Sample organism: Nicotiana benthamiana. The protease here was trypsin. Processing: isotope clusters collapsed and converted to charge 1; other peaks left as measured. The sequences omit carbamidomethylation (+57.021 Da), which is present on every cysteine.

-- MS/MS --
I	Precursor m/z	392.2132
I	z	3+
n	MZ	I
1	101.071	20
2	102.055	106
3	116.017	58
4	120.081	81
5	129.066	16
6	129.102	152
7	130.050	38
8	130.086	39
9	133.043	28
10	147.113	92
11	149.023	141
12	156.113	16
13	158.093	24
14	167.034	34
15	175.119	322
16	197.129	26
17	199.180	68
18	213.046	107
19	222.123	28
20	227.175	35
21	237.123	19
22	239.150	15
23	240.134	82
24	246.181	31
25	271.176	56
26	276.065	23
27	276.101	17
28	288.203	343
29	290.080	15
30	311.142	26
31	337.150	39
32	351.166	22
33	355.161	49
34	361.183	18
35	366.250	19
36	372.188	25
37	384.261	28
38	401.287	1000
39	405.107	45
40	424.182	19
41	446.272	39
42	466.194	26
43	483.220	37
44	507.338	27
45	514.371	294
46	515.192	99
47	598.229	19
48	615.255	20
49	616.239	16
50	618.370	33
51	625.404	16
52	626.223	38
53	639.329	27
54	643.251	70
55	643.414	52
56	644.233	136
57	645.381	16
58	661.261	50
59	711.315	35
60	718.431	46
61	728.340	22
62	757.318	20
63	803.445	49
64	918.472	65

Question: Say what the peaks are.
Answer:
  401.287 y3
  288.203 y2
  175.119 y1
  514.371 y4
  644.233 b5-NH3
  102.055 imm. E
  515.192 b4-NH3
  240.134 b2-NH3
  120.081 b2-H2O(2+)
  643.251 b5-H2O
  199.180 internal IL-CO
  918.472 y7
  271.176 y2-NH3
  643.414 y5
  661.261 b5
  803.445 y6
  355.161 b3-NH3
  405.107 internal DCE
  227.175 internal IL
  384.261 y3-NH3
  133.043 imm. C(cam)
  372.188 b3
  158.093 y1-NH3
  276.065 internal DC
  757.318 b6-NH3
  101.071 a1
  625.404 y5-H2O
  239.150 b2-H2O
  290.080 internal CE

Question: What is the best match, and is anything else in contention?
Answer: QKDCEILIR
Match confidence: almost certain

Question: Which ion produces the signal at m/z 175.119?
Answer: Assignment for m/z 175.119: y1, i.e. the last residue (R), charge 1+.

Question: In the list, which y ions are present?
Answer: y1, y2, y3, y4, y5, y6 and y7.